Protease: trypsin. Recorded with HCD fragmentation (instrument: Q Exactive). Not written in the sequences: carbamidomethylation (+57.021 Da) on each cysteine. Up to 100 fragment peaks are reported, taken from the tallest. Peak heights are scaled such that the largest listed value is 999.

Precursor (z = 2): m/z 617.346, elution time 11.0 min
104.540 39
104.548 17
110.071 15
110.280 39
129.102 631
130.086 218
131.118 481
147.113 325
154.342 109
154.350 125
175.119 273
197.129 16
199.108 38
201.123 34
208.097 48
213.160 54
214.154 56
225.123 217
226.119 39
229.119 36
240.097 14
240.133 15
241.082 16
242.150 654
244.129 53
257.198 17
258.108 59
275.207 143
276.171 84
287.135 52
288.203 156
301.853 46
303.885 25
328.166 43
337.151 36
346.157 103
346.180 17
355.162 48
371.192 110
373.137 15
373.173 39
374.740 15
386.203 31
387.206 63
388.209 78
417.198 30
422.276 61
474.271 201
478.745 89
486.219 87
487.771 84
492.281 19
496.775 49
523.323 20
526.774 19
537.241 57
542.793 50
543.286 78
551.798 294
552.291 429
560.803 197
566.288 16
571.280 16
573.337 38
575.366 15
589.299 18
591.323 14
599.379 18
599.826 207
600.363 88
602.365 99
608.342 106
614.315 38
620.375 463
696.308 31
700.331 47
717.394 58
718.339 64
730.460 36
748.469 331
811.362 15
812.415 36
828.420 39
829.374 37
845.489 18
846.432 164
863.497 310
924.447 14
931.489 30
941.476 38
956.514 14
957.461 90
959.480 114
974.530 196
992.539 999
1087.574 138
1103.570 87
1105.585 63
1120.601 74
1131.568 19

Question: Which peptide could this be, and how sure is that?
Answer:
  LQEDKPTFKK (confidence 99%)

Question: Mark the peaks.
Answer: 129.102 y(1)-H2O, 130.086 y(1)-NH3, 147.113 y(1), 199.108 internal PT, 214.154 a(2), 225.123 b(2)-NH3, 240.097 internal QE-H2O, 242.150 b(2), 244.129 internal DK, 257.198 y(2)-H2O, 258.108 internal QE, 275.207 y(2), 276.171 internal FK, 355.162 internal EDK-H2O, 371.192 b(3), 373.137 internal QED, 373.173 internal EDK, 374.740 y(6)++, 422.276 y(3), 474.271 internal KPTF, 486.219 b(4), 487.771 y(8)-H2O++, 496.775 y(8)++, 523.323 y(4), 551.798 y(9)-H2O++, 552.291 y(9)-NH3++, 560.803 y(9)++, 602.365 y(5)-H2O, 608.342 parent-H2O++, 614.315 b(5), 620.375 y(5), 730.460 y(6)-H2O, 748.469 y(6), 812.415 b(7), 845.489 y(7)-H2O, 863.497 y(7), 931.489 a(8), 941.476 b(8)-H2O, 959.480 b(8), 974.530 y(8)-H2O, 992.539 y(8), 1087.574 b(9), 1103.570 y(9)-NH3, 1120.601 y(9)